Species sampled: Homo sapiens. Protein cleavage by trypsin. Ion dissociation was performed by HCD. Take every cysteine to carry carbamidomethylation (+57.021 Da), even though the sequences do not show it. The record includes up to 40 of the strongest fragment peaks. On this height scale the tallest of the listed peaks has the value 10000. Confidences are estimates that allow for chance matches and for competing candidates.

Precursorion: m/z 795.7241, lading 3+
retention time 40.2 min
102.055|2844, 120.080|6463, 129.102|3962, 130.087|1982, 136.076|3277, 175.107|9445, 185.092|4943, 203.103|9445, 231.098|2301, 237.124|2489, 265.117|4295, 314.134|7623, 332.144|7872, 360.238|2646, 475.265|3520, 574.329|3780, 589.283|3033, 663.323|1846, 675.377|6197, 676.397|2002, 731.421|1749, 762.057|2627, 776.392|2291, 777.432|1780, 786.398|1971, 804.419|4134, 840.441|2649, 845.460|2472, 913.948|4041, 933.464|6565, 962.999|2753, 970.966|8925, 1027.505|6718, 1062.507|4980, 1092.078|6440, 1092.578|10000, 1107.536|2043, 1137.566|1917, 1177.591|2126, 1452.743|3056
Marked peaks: 102.055 [immonium E]; 120.080 [immonium F]; 129.102 [y1-H2O]; 130.087 [y1-NH3]; 175.107 [a2]; 185.092 [b2-H2O]; 203.103 [b2]; 231.098 [TE internal]; 314.134 [b3-H2O]; 332.144 [b3]; 360.238 [y3]; 475.265 [y4]; 574.329 [y5]; 675.377 [y6]; 786.398 [y7-H2O]; 804.419 [y7]; 913.948 [y16 2+]; 933.464 [y8]; 970.966 [y17 2+]; 1027.505 [y18 2+]; 1062.507 [y9]
Sequence: TTEINFKVGEGFEEETVDGRK 0.99
Chemical formula: C103H161N27O38
Calculated mass: 2384.1496 Da
Precursor mass error: +0.4 ppm
Share of listed intensity explained: 65%
Neutral mass: 2384.150 Da
Order taken from the database: F6-F12, G19-K21